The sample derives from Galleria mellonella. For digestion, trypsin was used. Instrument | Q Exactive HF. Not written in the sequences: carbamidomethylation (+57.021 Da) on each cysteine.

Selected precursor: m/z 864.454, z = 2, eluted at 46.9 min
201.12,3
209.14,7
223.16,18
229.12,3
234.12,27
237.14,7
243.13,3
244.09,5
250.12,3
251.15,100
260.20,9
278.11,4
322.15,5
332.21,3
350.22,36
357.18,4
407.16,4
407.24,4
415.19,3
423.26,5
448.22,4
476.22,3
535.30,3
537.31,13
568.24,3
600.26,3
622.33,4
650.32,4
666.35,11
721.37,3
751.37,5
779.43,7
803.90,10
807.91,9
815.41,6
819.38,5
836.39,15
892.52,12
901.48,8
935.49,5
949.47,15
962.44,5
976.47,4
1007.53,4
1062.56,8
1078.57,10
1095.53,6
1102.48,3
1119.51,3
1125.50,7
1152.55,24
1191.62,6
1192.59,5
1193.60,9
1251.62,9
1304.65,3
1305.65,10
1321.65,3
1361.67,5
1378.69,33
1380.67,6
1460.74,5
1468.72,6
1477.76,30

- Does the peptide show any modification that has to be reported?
  None to report.

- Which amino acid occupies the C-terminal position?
  K, lysine.

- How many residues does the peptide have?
  A total of 15 residues.

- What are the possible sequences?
  LHVGQDADLLENYIK
Match probability: 0.99
Other contenders: -

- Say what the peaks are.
  260.20 y2
423.26 y3
537.31 y4
666.35 y5
779.43 y6
892.52 y7
1007.53 y8
1078.57 y9
1193.60 y10
1321.65 y11
1378.69 y12
1477.76 y13
807.91 y14^2
251.15 b2
350.22 b3
407.24 b4
535.30 b5
650.32 b6
721.37 b7
836.39 b8
949.47 b9
1062.56 b10
1191.62 b11
1305.65 b12
1468.72 b13
1304.65 y11-NH3
1361.67 y12-NH3
1460.74 y13-NH3
332.21 b3-H2O
223.16 a2
201.12 int. DL-CO
209.14 int. HV-CO
229.12 int. DL
237.14 int. HV
243.13 int. LE
244.09 int. QD
250.12 int. NY-CO
278.11 int. NY
357.18 int. LEN
407.16 int. ENY
415.19 int. DADL
Likely interfering peptide: AAEGFVGCALEANVYR, charge 2, m/z 863.92; its peaks: b5 476.22, y5 622.33, y6 751.37, y9 1095.53, y10 1152.55, y11 1251.62